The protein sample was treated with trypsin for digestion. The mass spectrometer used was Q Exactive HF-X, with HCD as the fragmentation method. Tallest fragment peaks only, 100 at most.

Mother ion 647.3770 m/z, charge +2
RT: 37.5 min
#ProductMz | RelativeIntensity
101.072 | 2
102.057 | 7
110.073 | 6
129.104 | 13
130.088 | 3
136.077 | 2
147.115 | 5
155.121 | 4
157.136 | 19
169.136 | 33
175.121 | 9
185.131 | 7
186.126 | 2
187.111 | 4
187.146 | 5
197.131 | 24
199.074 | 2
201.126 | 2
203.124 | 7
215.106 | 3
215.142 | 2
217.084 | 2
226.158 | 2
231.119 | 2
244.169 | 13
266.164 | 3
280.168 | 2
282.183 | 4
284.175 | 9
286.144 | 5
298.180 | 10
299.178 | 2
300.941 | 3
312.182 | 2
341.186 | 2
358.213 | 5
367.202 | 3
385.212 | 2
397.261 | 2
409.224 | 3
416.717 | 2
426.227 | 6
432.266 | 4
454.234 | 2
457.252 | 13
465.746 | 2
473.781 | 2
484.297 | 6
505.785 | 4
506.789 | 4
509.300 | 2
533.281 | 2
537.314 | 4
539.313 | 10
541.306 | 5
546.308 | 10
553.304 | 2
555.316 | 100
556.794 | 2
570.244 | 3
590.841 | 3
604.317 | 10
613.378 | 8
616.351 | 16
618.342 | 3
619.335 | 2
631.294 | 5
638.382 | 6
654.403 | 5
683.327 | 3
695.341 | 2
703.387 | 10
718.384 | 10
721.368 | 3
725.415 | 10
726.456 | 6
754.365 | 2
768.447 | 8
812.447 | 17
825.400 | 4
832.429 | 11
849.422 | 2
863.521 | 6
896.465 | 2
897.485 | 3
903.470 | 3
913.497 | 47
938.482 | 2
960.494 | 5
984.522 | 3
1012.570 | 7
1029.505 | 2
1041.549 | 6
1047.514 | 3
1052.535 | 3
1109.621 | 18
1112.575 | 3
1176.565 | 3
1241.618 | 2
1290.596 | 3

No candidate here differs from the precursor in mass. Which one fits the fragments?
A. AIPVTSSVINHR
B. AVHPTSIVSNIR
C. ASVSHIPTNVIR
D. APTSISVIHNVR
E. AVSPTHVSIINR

Candidate A, AIPVTSSVINHR. Matching the b and y ions to the spectrum gives 15 for A, 1 for B, 2 for C, 2 for D and 1 for E.

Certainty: 99%
Peak labels: 175.121 y1, 312.182 y2, 426.227 y3, 539.313 y4, 638.382 y5, 725.415 y6, 812.447 y7, 913.497 y8, 457.252 y8 2+, 1012.570 y9, 506.789 y9 2+, 1109.621 y10, 555.316 y10 2+, 185.131 b2, 282.183 b3, 896.465 y8-NH3, 546.308 y10-H2O 2+, 157.136 a2, 169.136 int PV-CO, 187.111 int SV, 197.131 int PV, 201.126 int VT, 280.168 int PVT-H2O, 298.180 int PVT, 385.212 int PVTS, 110.073 imm H